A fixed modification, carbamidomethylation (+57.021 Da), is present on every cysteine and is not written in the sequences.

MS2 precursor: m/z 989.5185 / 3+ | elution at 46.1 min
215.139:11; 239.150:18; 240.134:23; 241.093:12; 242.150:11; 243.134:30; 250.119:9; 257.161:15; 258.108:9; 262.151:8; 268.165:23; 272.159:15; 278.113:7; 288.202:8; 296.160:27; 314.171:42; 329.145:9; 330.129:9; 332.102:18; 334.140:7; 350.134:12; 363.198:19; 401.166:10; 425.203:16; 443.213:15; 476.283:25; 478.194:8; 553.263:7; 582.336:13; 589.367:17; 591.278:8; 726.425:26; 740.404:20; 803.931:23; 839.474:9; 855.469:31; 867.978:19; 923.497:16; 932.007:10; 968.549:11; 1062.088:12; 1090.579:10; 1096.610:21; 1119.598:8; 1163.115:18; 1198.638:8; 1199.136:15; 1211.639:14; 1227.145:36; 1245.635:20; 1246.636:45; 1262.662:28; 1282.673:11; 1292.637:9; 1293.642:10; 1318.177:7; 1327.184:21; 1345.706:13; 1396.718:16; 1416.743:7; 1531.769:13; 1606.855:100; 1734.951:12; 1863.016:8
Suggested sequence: EAIEAGASDFIQKPINADQIEHIITSR
Est. probability: 0.99
Not ruled out: n/a
Chemical formula: C129H208N36O44
Calculated mass: 2965.5145 Da
Intensity explained: 68%
Observed mass: 2965.534 Da
Fragment ions: internal IT (215.139) | internal IQ (242.150) | internal IE (243.134) | internal QK (257.161) | internal EAG (258.108) | y2+ (262.151) | b3-H2O+ (296.160) | b3+ (314.171) | internal EAGA (329.145) | internal SDF (350.134) | y3+ (363.198) | b4-H2O+ (425.203) | b4+ (443.213) | y4+ (476.283) | b6-H2O+ (553.263) | y5+ (589.367) | y6+ (726.425) | y14++ (803.931) | y7+ (855.469) | y15++ (867.978) | y16-NH3++ (923.497) | y16++ (932.007) | y8+ (968.549) | y18++ (1062.088) | y9+ (1096.610) | y19++ (1119.598) | y20++ (1163.115) | y21++ (1198.638) | y21++ isotope (1199.136) | y10+ (1211.639) | y22++ (1227.145) | y23++ (1262.662) | y11+ (1282.673) | y24-H2O++ (1318.177) | y24++ (1327.184) | y12+ (1396.718) | y14+ (1606.855) | y15+ (1734.951) | y16+ (1863.016)

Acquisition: The sample originates from Roseburia intestinalis L1-82. Conditions of this sample: strain: L1-82; genome: PRJNA30005; medium: YCFA with 0.5% glucose; time: mid-exponential phase. The proteins underwent trypsin digestion. Mass spectrometer Q Exactive, fragmentation HCD.